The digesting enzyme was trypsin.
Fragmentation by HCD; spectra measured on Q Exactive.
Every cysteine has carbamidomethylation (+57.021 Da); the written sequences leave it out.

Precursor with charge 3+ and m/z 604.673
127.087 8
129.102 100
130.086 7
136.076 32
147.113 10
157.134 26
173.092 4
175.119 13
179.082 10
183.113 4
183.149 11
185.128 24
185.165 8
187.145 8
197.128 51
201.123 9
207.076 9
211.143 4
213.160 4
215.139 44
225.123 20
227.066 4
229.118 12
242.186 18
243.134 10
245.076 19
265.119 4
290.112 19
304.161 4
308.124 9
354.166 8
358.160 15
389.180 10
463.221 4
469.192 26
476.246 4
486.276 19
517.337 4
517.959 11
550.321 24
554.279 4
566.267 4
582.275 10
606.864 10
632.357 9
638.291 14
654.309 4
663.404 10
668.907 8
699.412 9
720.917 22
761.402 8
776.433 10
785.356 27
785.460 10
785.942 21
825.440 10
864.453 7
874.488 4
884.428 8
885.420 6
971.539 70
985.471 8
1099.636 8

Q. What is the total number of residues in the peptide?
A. 15 residues in total.

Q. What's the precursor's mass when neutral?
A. Subtract 1.00728 from the m/z and multiply the result by 3: 1810.997 Da.

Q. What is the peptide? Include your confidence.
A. ELEDLLKPLEDELKK
Confidence: almost certain

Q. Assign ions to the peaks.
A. y1 (147.11) | y4 (517.34) | y5 (632.36) | y6 (761.40) | y7 (874.49) | y8 (971.54) | y8^2+ (486.28) | y9 (1099.64) | y9^2+ (550.32) | y10^2+ (606.86) | y11^2+ (663.40) | y12^2+ (720.92) | b2 (243.13) | y1-H2O (129.10) | y1-NH3 (130.09) | y13-H2O^2+ (776.43) | b2-H2O (225.12) | b3-H2O (354.17) | b4-H2O (469.19) | b5-H2O (582.28) | a2 (215.14) | internal LED (358.16)